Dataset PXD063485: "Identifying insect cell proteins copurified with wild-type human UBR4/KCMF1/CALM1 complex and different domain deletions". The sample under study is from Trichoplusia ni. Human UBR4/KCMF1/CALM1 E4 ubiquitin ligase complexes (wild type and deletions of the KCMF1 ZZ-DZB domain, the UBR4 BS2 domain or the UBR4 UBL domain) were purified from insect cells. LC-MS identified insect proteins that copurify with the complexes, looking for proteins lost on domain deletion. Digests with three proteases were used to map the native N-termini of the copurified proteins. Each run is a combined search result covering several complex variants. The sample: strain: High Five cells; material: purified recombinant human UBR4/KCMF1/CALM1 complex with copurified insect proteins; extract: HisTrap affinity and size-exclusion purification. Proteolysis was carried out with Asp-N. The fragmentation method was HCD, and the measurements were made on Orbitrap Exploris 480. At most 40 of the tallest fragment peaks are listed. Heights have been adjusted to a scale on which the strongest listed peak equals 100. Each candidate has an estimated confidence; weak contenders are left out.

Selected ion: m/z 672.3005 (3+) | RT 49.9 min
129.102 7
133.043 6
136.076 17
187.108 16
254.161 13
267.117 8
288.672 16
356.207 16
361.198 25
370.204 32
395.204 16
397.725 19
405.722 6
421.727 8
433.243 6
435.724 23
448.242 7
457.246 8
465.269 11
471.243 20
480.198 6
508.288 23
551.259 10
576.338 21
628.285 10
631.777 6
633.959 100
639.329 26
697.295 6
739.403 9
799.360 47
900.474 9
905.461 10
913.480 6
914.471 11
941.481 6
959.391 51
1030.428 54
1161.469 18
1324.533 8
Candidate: DPRHGKYMAC[Carbamidomethyl]C[Carbamidomethyl]MLYRG
P(correct): 99%
Monoisotopic mass: 2013.8794 Da
Intensity explained: 57%
Backbone bonds with an ion: 9 of 15
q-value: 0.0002
Observed mass: 2013.880 Da
Peak identities:
129.102 7 ?
133.043 6 imm. C(cam)
136.076 17 imm. Y
187.108 16 ?
254.161 13 ?
267.117 8 ?
288.672 16 ?
356.207 16 ?
361.198 25 ?
370.204 32 ?
395.204 16 y3
397.725 19 ?
405.722 6 ?
421.727 8 ?
433.243 6 ?
435.724 23 ?
448.242 7 PRHG internal
457.246 8 ?
465.269 11 ?
471.243 20 ?
480.198 6 y7^2+
508.288 23 y4
551.259 10 ?
576.338 21 PRHGK internal
628.285 10 ?
631.777 6 ?
633.959 100 y15^3+
639.329 26 y5
697.295 6 ?
739.403 9 PRHGKY internal
799.360 47 y6
900.474 9 ?
905.461 10 ?
913.480 6 ?
914.471 11 ?
941.481 6 ?
959.391 51 y7
1030.428 54 y8
1161.469 18 y9
1324.533 8 y10